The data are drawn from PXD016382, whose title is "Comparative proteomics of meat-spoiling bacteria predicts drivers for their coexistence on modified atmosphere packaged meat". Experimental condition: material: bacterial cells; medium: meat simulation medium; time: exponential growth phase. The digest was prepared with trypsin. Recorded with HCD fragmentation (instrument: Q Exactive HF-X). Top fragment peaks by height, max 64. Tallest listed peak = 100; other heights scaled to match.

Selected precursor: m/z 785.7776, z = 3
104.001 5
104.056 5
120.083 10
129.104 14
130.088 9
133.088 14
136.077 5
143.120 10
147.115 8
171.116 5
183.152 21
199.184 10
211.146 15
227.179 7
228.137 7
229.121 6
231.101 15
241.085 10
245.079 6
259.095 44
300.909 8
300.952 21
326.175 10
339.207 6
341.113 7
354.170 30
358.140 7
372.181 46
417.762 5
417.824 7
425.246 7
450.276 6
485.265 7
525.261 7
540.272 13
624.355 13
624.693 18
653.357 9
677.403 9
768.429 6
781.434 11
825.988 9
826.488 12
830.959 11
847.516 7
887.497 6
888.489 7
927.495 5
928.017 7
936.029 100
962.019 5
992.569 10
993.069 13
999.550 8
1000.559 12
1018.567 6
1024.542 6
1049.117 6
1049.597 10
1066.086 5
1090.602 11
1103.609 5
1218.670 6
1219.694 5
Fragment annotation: 120.083: imm. F; 129.104: y1-H2O; 130.088: y1-NH3; 143.120: internal GL-CO; 147.115: y1; 171.116: internal GL; 183.152: internal LP-CO; 199.184: internal LL-CO; 211.146: internal LP; 227.179: internal LL; 228.137: internal GLG; 229.121: internal DI; 231.101: a2; 241.085: b2-H2O; 259.095: b2; 339.207: y7^2; 354.170: b3-H2O; 372.181: b3; 425.246: internal PLVD; 450.276: y4; 485.265: b4; 540.272: internal PLVDD; 624.355: b11-H2O^2; 653.357: internal PLVDDI; 677.403: y7; 781.434: y15^2; 830.959: y16^2; 847.516: y9; 887.497: y17^2; 936.029: y18^2; 992.569: y19^2; 993.069: y19^2 13C; 1024.542: b9; 1049.117: y20^2; 1090.602: y11
Ranking:
#1 EELLPLVDDIKQDGLGGIFGVK [0.99]
PTMs: none; Molecular formula: C107H175N25O34; Calculated mass: 2354.2733 Da; Precursor mass error: +16.0 ppm; Backbone bonds with an ion: 12 of 21; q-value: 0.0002; Source protein: Glutamyl aminopeptidase (pepA, A0AB35G036); Protein's organism: Leuconostoc gelidum; Observed mass: 2354.311 Da; Order taken from the database: I10-K11, Q12-D13, G14-L15, G16-I18, F19-V21